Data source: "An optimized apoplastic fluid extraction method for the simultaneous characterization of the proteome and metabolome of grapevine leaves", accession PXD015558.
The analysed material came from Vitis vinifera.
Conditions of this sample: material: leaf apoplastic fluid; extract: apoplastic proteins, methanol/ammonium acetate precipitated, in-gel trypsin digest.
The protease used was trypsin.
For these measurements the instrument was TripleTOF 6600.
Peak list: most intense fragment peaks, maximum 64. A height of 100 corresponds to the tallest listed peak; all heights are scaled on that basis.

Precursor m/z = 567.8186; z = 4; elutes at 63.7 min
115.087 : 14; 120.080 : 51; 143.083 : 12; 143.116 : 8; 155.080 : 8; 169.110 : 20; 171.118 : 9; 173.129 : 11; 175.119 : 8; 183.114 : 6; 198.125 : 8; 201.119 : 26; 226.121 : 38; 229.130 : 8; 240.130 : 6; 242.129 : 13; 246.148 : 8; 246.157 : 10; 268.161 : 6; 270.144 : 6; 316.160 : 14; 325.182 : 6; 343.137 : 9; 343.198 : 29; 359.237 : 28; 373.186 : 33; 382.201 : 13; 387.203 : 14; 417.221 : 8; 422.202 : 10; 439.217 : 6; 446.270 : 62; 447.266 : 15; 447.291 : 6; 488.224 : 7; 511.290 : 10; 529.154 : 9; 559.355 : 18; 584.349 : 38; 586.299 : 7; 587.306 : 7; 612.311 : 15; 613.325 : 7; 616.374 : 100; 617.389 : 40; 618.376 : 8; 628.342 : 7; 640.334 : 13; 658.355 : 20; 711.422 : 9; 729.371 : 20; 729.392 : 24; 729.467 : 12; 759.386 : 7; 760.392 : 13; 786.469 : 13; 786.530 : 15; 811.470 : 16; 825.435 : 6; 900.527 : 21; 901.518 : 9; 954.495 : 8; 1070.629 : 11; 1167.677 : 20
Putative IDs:
- AAVTPAFAPQFPGLNGLGLSIAR (about even, 50%)
- AAVTPAFAPQFPGLNGLGLSLAR (about even, 50%)
Measured neutral mass: 2267.245 Da
Annotated peaks (top candidate):
175.119: y1
246.157: y2
359.237: y3
446.270: y4
559.355: y5
616.374: y6
729.467: y7
786.469: y8
900.527: y9
1070.629: y11
1167.677: y12
584.349: y12++
143.083: b2
343.198: b4
511.290: b6
658.355: b7
729.392: b8
954.495: b10
229.130: y2-NH3
325.182: b4-H2O
640.334: b7-H2O
115.087: a2
155.080: internal PG
173.129: internal VT-CO
183.114: internal VT-H2O
198.125: internal PQ-CO
201.119: internal VT
226.121: internal PQ
268.161: internal PGL
270.144: internal TPA
316.160: internal PAF
373.186: internal PQF
387.203: internal PAFA
612.311: internal PAFAPQ
120.080: immonium F
447.266: y4 isotope
901.518: y9 isotope